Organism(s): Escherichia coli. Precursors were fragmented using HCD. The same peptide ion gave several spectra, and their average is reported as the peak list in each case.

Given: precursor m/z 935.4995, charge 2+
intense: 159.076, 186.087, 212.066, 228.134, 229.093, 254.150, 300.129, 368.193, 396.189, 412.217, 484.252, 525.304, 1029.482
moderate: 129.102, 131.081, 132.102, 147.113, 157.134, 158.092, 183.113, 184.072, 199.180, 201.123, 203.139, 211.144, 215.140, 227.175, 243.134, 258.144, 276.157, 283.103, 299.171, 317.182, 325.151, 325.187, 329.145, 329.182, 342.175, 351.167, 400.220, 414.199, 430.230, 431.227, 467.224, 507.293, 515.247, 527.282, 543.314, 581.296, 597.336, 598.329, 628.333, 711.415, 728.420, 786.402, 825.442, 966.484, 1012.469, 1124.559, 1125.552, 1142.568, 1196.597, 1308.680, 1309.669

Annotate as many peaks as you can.
* 132.102 = y1 +L
* 203.139 = y2 +A
* 317.182 = y3 +N
* 431.227 = y4 +N
* 159.076 = b2 +SA
* 329.182 = b4 +LG
* 430.230 = b5 +T
* 543.314 = b6 +L
* 786.402 = b8 +NE
* 1029.482 = b10 +QD
* 1142.568 = b11 +L
* 299.171 = y3-18
* 414.199 = y4-17
* 527.282 = y5-17
* 254.150 = b3-18
* 412.217 = b5-18
* 525.304 = b6-18
* 1012.469 = b10-17
* 1124.559 = b11-18
* 1125.552 = b11-17
* 1308.680 = b13-18
* 1309.669 = b13-17
* 131.081 = a2
* 300.129 = internal NNA
* 342.175 = internal LNN

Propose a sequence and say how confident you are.
SALGTLNEQDLLALNNAL (confident, 99%)

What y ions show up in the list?
y1, y2, y3 and y4.